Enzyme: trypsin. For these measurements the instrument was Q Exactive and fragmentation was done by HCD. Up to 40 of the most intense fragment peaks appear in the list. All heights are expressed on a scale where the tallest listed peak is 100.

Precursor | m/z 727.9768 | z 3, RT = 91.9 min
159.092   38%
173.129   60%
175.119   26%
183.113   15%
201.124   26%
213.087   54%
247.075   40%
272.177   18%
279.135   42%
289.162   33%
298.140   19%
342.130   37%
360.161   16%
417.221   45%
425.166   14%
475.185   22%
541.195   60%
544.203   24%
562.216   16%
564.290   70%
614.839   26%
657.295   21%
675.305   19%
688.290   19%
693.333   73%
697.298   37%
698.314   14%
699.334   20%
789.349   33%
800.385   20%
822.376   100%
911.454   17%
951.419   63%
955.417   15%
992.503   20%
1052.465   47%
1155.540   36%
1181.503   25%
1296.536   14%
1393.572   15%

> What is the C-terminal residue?
R, that is, arginine.

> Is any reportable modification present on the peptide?
No, none to report.

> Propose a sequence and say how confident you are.
MDLDSINPDETEEEFQNR (fairly high)

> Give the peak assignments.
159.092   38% ?
173.129   60% internal-SI-CO
175.119   26% y1
183.113   15% internal-SI-H2O
201.124   26% internal-SI
213.087   54% internal-PD
247.075   40% b2
272.177   18% ?
279.135   42% ?
289.162   33% y2
298.140   19% ?
342.130   37% internal-PDE
360.161   16% b3
417.221   45% y3
425.166   14% ?
475.185   22% b4
541.195   60% ?
544.203   24% b5-H2O
562.216   16% b5
564.290   70% y4
614.839   26% ?
657.295   21% b6-H2O
675.305   19% b6
688.290   19% y11-H2O²⁺
693.333   73% y5
697.298   37% y11²⁺
698.314   14% ?
699.334   20% ?
789.349   33% b7
800.385   20% ?
822.376   100% y6
911.454   17% ?
951.419   63% y7
955.417   15% ?
992.503   20% ?
1052.465   47% y8
1155.540   36% ?
1181.503   25% y9
1296.536   14% y10
1393.572   15% ?